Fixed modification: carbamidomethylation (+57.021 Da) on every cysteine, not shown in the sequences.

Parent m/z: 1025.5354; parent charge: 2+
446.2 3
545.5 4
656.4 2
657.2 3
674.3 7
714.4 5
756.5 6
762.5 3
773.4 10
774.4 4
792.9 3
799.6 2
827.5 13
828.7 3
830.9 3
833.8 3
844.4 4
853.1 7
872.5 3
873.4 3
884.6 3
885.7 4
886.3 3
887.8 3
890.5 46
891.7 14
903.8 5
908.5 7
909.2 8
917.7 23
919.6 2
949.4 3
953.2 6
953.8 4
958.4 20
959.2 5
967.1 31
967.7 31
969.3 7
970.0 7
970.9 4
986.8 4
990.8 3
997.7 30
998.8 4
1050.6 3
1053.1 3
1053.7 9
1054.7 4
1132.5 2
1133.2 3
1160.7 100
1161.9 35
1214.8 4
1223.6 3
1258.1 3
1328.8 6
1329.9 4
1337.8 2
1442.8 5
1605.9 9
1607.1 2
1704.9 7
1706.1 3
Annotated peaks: y8 = 890.5 | y9 +Y = 1053.7 | b7 = 714.4 | b8 +L = 827.5 | b9 +G = 884.6 | b10 +L = 997.7 | b11 +Y = 1160.7 | b13 +PA = 1328.8 | b14 +N = 1442.8 | b15 +Y = 1605.9 | b16 +V = 1704.9 | b17++ +E = 917.7 | b18++ +V = 967.1 | y8-H2O = 872.5 | a8 = 799.6 | b18-H2O++ or b18-NH3++ = 958.4 | y8 iso1 = 891.7 | b10 iso1 = 998.8 | y9 iso1 = 1054.7 | b11 iso1 = 1161.9 | b13 iso1 = 1329.9 | b15 iso1 = 1607.1 | b16 iso1 = 1706.1
Best match: GRLDSGQLGLYPANYVEVV
How sure: 0.99
Close rivals: none
Modifications: none
Chemical formula: C92H144N24O29
Monoisotopic mass: 2049.0531 Da
Precursor error: +1.5 ppm
Share of listed intensity explained: 66%
Cleavages seen: 11 of 18
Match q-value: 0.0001
Protein match: Protein kinase C and casein kinase substrate in neurons protein 1 (PACSIN1, A7MBI0)
Position in protein: 426-444
Measured neutral mass: 2049.056 Da

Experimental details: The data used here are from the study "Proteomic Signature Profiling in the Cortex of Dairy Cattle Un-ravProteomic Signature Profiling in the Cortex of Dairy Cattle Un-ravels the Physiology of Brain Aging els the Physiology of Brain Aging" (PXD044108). organism=Bos taurus. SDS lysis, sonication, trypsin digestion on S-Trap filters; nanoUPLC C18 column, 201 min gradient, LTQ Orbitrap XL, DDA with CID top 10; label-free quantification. Conditions of this sample: material: brain cortex; health: healthy; treatment: aged (16-24 years). Cleaved with trypsin. Fragment ions were generated by CID. MS2 resolution: low (0.5 m/z tolerance).